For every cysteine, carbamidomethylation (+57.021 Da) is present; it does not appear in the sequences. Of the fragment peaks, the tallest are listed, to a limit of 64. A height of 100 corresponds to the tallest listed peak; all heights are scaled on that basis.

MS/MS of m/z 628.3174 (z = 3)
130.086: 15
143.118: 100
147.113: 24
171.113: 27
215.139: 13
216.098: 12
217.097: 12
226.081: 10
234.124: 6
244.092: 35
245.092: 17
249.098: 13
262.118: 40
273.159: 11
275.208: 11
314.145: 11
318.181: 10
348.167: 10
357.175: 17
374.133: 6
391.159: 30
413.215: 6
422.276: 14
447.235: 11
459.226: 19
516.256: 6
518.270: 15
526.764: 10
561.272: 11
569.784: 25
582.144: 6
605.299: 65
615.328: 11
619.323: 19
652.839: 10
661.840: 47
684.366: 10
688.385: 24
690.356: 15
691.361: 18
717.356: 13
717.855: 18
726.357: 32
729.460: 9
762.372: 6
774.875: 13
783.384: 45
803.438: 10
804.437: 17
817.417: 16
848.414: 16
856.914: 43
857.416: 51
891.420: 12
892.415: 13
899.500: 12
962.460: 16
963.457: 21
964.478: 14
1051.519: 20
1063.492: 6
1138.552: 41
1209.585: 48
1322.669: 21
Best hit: GLFNELASSFEHEFKK, 99%
Theoretical neutral mass: 1881.9261 Da
Precursor mass error: +2.3 ppm
Share of listed intensity explained: 72%
Bond coverage: 13 of 15
Organism: Homo sapiens
Neutral mass: 1881.930 Da
Order not shown by the fragments: G1-L2, H12-E13
Peak identities:
130.086: 15 (y1-NH3)
143.118: 100 (a2)
147.113: 24 (y1)
171.113: 27 (b2)
215.139: 13 (?)
216.098: 12 (int(NE-CO))
217.097: 12 (?)
226.081: 10 (int(NE-H2O))
234.124: 6 (int(FN-CO))
244.092: 35 (int(NE))
245.092: 17 (?)
249.098: 13 (?)
262.118: 40 (int(FN))
273.159: 11 (?)
275.208: 11 (y2)
314.145: 11 (?)
318.181: 10 (b3)
348.167: 10 (?)
357.175: 17 (int(NEL))
374.133: 6 (?)
391.159: 30 (int(FNE))
413.215: 6 (?)
422.276: 14 (y3)
447.235: 11 (?)
459.226: 19 (?)
516.256: 6 (?)
518.270: 15 (?)
526.764: 10 (?)
561.272: 11 (b5)
569.784: 25 (y9²⁺)
582.144: 6 (?)
605.299: 65 (y10²⁺)
615.328: 11 (?)
619.323: 19 (?)
652.839: 10 (y11-H2O²⁺)
661.840: 47 (y11²⁺)
684.366: 10 (?)
688.385: 24 (y5)
690.356: 15 (?)
691.361: 18 (?)
717.356: 13 (y12-H2O²⁺)
717.855: 18 (y12-NH3²⁺)
726.357: 32 (y12²⁺)
729.460: 9 (?)
762.372: 6 (?)
774.875: 13 (y13-NH3²⁺)
783.384: 45 (y13²⁺)
803.438: 10 (?)
804.437: 17 (?)
817.417: 16 (y6)
848.414: 16 (y14-NH3²⁺)
856.914: 43 (y14²⁺)
857.416: 51 (y14²⁺ iso1)
891.420: 12 (?)
892.415: 13 (?)
899.500: 12 (?)
962.460: 16 (?)
963.457: 21 (?)
964.478: 14 (y7)
1051.519: 20 (y8)
1063.492: 6 (?)
1138.552: 41 (y9)
1209.585: 48 (y10)
1322.669: 21 (y11)

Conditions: Organism of origin: Homo sapiens. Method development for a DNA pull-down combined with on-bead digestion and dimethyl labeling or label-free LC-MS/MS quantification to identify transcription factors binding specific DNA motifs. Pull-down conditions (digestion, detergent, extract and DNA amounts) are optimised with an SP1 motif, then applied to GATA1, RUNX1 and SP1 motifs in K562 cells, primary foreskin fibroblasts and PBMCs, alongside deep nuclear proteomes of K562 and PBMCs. Experimental condition: material: peripheral blood mononuclear cell nuclear extract; treatment: none (nuclear proteome); extract: nuclear extract, FASP digest; method: label-free, SAX fractionation; fraction: SAX pH 4. Fragment ions were generated by HCD.